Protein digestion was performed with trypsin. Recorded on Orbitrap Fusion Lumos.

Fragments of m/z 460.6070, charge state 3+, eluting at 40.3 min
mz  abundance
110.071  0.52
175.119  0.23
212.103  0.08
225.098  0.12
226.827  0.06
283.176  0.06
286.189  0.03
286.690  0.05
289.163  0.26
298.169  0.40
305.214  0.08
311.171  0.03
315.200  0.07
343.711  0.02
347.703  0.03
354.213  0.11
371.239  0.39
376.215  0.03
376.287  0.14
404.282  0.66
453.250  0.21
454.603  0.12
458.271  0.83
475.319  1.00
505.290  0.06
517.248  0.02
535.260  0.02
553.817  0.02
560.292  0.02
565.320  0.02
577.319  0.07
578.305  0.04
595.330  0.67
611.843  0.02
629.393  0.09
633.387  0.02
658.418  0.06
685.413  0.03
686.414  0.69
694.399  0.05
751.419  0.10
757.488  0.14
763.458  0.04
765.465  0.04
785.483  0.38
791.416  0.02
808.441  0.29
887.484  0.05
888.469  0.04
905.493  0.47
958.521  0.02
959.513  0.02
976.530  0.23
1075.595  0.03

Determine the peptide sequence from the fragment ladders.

For precursor m/z 460.6070 and charge 3+: neutral mass 1378.799 Da.

y ions, from the C-terminus, starting at water plus a proton (19.018):
y1 175.119: +156.101 = R
y3 371.239: +196.120 = maybe P + V; order not shown
y4 458.271: +87.032 = S
y5 595.330: +137.059 = H
y6 694.399: +99.069 = V
y7 751.419: +57.020 = G
y8 808.441: +57.022 = G
y9 905.493: +97.052 = P
y10 976.530: +71.037 = A
From the last y ion to the intact peptide (MH+): 403.28 = V with the terminal +304.21

With a proton (1.007) as the starting point, the b ladder from the N-terminus reads:
b1 404.282: +403.275 = V with the terminal +304.21
b2 475.319: +71.037 = A
b4 629.393: +154.074 = maybe G + P; order not shown
b5 686.414: +57.021 = G
b6 785.483: +99.069 = V

That gives [+304.2071]-VAPGGVHS<196.120>R; these steps do not settle the rest.

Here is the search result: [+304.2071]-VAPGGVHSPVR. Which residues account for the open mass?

196.120 Da is PV, whose residues add up to 196.121.
Calculated mass 1378.801 Da; observed 1378.799 Da.

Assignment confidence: high
Identified fragments: 110.07 [imm. H] | 175.12 [y1] | 212.10 [int. PGG] | 225.10 [int. HS] | 289.16 [y5-H2O++] | 298.17 [y5++] | 305.21 [intact tag] | 311.17 [int. PGGV] | 347.70 [y6++] | 354.21 [y3-NH3] | 371.24 [y3] | 376.22 [y7++] | 376.29 [a1] | 404.28 [b1] | 453.25 [y9++] | 454.60 [precursor-H2O+++] | 458.27 [y4] | 475.32 [b2] | 505.29 [b8++] | 535.26 [int. PGGVHS] | 553.82 [b9++] | 577.32 [y5-H2O] | 578.31 [y5-NH3] | 595.33 [y5] | 629.39 [b4] | 658.42 [a5] | 686.41 [b5] | 694.40 [y6] | 751.42 [y7] | 757.49 [a6] | 785.48 [b6] | 791.42 [y8-NH3] | 808.44 [y8] | 887.48 [y9-H2O] | 888.47 [y9-NH3] | 905.49 [y9] | 958.52 [y10-H2O] | 959.51 [y10-NH3] | 976.53 [y10]